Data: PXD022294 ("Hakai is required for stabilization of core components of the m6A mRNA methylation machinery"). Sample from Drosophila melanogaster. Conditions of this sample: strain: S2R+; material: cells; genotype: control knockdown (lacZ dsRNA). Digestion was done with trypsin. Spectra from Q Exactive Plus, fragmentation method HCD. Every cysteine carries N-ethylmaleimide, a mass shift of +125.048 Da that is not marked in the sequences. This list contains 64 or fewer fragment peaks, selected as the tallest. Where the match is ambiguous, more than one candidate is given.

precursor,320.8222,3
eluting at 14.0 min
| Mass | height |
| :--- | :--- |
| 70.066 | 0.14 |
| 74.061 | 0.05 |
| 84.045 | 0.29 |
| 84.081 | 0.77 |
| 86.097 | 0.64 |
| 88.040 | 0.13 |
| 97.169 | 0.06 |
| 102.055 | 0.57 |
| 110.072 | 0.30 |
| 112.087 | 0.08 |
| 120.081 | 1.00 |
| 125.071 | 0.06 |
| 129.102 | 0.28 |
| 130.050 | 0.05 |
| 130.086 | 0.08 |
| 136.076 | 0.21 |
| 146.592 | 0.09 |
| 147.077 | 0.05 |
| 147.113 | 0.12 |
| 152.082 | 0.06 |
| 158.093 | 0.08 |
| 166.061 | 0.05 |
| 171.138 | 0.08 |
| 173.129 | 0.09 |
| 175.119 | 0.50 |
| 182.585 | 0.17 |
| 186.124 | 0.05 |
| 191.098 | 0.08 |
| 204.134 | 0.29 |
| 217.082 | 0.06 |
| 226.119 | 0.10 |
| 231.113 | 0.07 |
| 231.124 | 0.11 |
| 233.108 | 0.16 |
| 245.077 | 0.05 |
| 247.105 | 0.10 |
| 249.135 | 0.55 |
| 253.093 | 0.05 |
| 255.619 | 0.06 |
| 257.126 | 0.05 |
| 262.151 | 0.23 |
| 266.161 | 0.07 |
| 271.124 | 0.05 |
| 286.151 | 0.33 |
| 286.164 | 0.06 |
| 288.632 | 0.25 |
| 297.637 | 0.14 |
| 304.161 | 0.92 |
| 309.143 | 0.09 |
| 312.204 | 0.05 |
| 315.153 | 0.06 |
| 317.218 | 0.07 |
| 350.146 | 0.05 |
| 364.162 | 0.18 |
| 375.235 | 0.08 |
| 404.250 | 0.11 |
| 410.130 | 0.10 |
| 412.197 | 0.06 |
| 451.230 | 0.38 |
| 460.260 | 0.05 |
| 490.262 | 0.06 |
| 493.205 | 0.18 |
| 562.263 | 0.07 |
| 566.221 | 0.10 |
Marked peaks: 175.12 = y1+ +R, 304.16 = y2+ +E, 451.23 = y3+ +F, 226.12 = y3++, 266.16 = b2+ +KH, 191.10 = b3++ +D, 255.62 = b4++ +E, 158.09 = y1-NH3+, 286.15 = y2-H2O+, 562.26 = y4-H2O+, 249.14 = b2-NH3+, 125.07 = b2-NH3++, 364.16 = b3-NH3+, 182.59 = b3-NH3++, 493.21 = b4-NH3+, 247.11 = b4-NH3++, 217.08 = int DE-CO, 245.08 = int DE, 253.09 = int HD, 84.05 = E-H2O immonium, 84.08 = K-NH3 immonium, 88.04 = D immonium, 102.06 = E immonium, 110.07 = H immonium, 112.09 = R-NH3 immonium, 120.08 = F immonium
Peptide call: KHDEFER
Confidence: 99%
Modifications: none
Formula: C41H61N13O14
Precursor mass error: -1.4 ppm
Matched intensity: 62%
Bond coverage: 5 of 6
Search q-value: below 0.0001
Source protein: Karst, isoform E (kst, A8JNJ6)
Location: 2228-2234
Organism: Drosophila melanogaster